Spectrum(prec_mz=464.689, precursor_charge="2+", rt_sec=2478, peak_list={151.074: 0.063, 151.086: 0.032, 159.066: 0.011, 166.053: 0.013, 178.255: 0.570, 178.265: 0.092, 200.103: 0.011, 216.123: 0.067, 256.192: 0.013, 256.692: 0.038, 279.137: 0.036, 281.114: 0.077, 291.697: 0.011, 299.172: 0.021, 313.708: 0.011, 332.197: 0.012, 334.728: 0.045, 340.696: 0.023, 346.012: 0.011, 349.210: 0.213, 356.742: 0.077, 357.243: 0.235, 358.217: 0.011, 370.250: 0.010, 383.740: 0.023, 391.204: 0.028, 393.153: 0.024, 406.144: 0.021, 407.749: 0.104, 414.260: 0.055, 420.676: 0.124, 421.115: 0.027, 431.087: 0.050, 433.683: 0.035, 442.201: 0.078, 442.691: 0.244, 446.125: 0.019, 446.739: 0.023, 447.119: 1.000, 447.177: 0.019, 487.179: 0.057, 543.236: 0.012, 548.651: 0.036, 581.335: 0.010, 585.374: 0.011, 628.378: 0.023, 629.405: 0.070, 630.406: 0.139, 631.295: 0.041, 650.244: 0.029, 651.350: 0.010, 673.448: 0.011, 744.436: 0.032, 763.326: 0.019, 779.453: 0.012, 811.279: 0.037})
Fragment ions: y1 +M[+15.9949] (166.053), y2 +L (279.137), y3 +Y (442.201), b5 (487.179), b6 +Y (650.244), b7 +L (763.326)
Candidate: DENGAYLM[+15.9949], probability 90%
Modified residues: oxidation on M8
Matched intensity: 6%
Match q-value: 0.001
Protein: Serine hydroxymethyltransferase, cytosolic (SHMT1, P34896)
Residues: 219-226
Neutral mass: 927.363 Da

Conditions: Sample from Homo sapiens. Recorded for this sample: material: brain tumor tissue; clinical group: medulloblastoma; extract: HLA class I immunoprecipitation (W6/32). The analysis was done without digesting the sample with a protease. Peptides were fragmented with CID and the spectra were recorded on Orbitrap Fusion Lumos.